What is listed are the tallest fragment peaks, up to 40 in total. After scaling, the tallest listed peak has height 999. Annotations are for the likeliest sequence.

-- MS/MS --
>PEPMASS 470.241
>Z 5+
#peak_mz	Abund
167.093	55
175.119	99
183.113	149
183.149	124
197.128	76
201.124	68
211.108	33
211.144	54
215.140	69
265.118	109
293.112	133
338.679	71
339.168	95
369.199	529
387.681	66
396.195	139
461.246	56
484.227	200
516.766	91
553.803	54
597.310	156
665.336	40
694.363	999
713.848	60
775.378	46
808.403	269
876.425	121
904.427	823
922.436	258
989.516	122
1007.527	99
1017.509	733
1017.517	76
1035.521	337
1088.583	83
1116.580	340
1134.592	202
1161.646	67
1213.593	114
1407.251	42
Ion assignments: 175.119 = y1 | 183.149 = PL-CO internal | 211.144 = PL internal | 265.118 = YE-CO internal | 293.112 = YE internal | 338.679 = y5-H2O²⁺ | 339.168 = y5-NH3²⁺ | 369.199 = y2 | 396.195 = y6-NH3²⁺ | 461.246 = y7²⁺ | 484.227 = y3 | 516.766 = y8-H2O²⁺ | 597.310 = y4 | 694.363 = y5 | 713.848 = b12²⁺ | 775.378 = b7-H2O | 808.403 = y6 | 904.427 = b8-H2O | 922.436 = b8 | 1007.527 = a9 | 1017.509 = b9-H2O | 1035.521 = b9 | 1116.580 = b10-H2O | 1134.592 = b10 | 1213.593 = y9
Proposed peptide: EGAIHREELVYELNPLDH[Carbamidomethyl]R, 90%
Explained intensity: 85%; Bond coverage: 10 of 18; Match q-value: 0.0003; Order not shown by the fragments: E1-E8, Y11-E12

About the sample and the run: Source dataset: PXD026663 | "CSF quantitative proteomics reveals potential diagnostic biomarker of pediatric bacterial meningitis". The sample was sourced from Homo sapiens. The sample: material: cerebrospinal fluid. Protease used: trypsin. Which instrument? Q Exactive. The peak lists were processed by MaxQuant, which moves fragments of known charge to their 1+ m/z.